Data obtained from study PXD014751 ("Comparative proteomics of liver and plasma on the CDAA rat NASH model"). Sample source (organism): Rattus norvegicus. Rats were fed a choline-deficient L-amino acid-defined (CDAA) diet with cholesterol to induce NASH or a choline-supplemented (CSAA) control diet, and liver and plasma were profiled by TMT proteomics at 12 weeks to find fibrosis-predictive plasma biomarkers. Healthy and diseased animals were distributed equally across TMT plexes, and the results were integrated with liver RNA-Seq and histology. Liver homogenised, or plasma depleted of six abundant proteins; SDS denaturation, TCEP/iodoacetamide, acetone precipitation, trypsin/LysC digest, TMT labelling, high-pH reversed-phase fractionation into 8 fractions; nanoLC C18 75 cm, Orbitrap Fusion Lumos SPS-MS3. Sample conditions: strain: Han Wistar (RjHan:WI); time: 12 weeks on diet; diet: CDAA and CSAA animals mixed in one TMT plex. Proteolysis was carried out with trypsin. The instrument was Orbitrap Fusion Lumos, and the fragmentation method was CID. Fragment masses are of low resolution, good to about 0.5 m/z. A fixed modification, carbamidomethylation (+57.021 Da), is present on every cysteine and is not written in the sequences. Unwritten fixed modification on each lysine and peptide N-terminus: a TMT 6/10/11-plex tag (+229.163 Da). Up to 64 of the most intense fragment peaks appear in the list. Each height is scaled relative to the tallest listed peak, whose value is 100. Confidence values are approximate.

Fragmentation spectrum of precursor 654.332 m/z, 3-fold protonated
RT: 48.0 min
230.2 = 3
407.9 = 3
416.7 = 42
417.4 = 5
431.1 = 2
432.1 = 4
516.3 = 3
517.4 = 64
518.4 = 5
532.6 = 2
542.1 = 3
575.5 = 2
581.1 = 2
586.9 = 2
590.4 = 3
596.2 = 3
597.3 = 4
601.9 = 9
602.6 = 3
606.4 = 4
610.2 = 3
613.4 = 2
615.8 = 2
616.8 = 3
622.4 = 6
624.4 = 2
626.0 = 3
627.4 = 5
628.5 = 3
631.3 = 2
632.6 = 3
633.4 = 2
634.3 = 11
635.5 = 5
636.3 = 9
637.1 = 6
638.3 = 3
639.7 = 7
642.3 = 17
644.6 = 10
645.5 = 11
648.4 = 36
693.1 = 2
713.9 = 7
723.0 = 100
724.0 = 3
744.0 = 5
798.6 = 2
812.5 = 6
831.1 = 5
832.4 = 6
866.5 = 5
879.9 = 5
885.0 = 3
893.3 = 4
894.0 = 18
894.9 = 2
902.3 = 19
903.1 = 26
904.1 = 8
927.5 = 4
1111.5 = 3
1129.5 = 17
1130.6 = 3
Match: ATDHGSESDKHYR
Probability correct: 0.99
Lower-ranked matches: nothing close
Share of listed intensity explained: 59%; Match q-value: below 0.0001; Species: Rattus norvegicus; Precursor neutral mass: 1959.974 Da
Fragment matches: y4 (832.4) | y4++ (416.7) | y8++ (626.0) | y10++ +HG (723.0) | y12++ +TD (831.1) | b3 +ATD (517.4) | b6 +HGS (798.6) | b7 +E (927.5) | b9 +SD (1129.5) | b10++ +K (744.0) | b11++ +H (812.5) | b12++ +Y (894.0) | y9-H2O++ (645.5) | b4-H2O (636.3) | b9-H2O (1111.5) | prec-H2O+++ (648.4) | b3 isotope (518.4) | b9 isotope (1130.6)